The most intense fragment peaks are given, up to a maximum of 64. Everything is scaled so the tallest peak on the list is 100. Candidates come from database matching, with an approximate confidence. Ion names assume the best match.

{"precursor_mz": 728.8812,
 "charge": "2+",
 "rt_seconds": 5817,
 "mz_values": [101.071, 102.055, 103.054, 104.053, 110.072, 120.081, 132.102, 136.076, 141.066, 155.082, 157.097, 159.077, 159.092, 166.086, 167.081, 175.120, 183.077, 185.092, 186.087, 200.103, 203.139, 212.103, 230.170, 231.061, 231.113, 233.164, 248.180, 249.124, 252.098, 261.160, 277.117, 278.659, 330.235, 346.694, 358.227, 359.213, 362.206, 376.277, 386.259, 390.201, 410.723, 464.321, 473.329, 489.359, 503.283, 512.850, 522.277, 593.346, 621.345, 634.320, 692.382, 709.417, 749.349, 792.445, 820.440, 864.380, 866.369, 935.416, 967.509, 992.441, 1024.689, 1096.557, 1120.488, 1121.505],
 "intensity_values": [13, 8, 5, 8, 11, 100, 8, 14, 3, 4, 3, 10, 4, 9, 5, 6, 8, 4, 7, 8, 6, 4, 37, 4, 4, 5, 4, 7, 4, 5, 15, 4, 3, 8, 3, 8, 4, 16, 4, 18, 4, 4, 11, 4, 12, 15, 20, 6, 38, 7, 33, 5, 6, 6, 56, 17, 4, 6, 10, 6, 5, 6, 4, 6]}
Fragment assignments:
y1 +L: 132.102
y2 +A: 203.139
b1 +[+229.1629]-E: 359.213
b2 +Y: 522.277
b3 +V: 621.345
b4 +A: 692.382
b5 +Q: 820.440
b6 +F: 967.509
b7 +E: 1096.557
a3: 593.346
a5: 792.445
int AS-H2O: 141.066
int AS: 159.077
int AQ: 200.103
int FE-CO: 249.124
int FE: 277.117
imm Q: 101.071
imm E: 102.055
imm F: 120.081
imm Y: 136.076
intact tag: 230.170
Sequence: [+229.1629]-EYVAQFEASAL, 99%
Molecular formula: C64[13C]4H102N13[15N]O21
Calculated monoisotopic mass: 1455.7449 Da
Explained intensity: 60%
Backbone bonds with an ion: 9 of 10
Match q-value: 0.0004
From protein: Apolipoprotein A-I (APOA1, A0ABI7YH13)
Residues: 101-111
Observed mass: 1455.748 Da
Termini: one end was not made by the enzyme
Order not fixed by the main ion series: A8-S9

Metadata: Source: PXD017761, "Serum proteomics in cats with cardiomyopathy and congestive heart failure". Source species: Felis catus. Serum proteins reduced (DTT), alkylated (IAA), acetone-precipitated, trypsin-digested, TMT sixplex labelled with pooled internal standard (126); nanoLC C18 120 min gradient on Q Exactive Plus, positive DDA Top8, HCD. The sample: material: serum. The proteins had been digested by trypsin.